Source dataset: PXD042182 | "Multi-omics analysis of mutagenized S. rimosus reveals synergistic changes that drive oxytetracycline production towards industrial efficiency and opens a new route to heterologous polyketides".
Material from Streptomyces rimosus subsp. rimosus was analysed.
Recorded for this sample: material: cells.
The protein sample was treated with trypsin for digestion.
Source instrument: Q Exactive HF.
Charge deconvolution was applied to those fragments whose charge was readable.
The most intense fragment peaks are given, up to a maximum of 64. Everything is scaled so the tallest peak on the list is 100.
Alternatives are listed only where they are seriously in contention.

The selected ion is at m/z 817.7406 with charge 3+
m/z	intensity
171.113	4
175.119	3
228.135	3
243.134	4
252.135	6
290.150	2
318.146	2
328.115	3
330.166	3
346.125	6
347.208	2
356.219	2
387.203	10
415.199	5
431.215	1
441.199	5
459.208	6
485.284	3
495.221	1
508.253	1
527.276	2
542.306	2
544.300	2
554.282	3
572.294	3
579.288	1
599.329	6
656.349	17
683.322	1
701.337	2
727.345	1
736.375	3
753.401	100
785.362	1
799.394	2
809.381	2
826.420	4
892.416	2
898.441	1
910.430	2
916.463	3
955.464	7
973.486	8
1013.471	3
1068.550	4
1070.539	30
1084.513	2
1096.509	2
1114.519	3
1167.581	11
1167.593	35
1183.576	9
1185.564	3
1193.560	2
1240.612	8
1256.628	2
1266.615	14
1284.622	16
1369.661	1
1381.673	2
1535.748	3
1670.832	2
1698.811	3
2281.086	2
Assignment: VAGFGGSLHELDTPPGYPGGGPAAAR
Confidence: very high
Elemental formula: C109H163N31O34 | Calculated mass: 2450.1979 Da | Matched intensity: 77% | Bonds covered: 16 of 25 | Source protein: dTDP-6-deoxy-L-talose 4-dehydrogenase (NAD(P)(+)) (tal1, A0ABY3YZP2) | Location: 239-264
Fragment ions:
- 171.113: b2
- 175.119: y1
- 228.135: b3
- 243.134: int(EL)
- 252.135: int(PPG)
- 318.146: int(PGY)
- 330.166: int(LDT)
- 415.199: int(PPGY)
- 459.208: int(ELDT)
- 485.284: y5
- 495.221: int(HELD)
- 542.306: y6
- 599.329: y7
- 656.349: y8
- 736.375: y9-17
- 753.401: y9
- 826.420: b9
- 898.441: b18^2
- 916.463: y10
- 955.464: b10
- 973.486: y11
- 1068.550: b11
- 1070.539: y12
- 1167.593: y13
- 1183.576: b12
- 1256.628: a13
- 1266.615: b13-18
- 1284.622: b13
- 1381.673: b14
- 1535.748: b16
- 1698.811: b17
- 2281.086: y24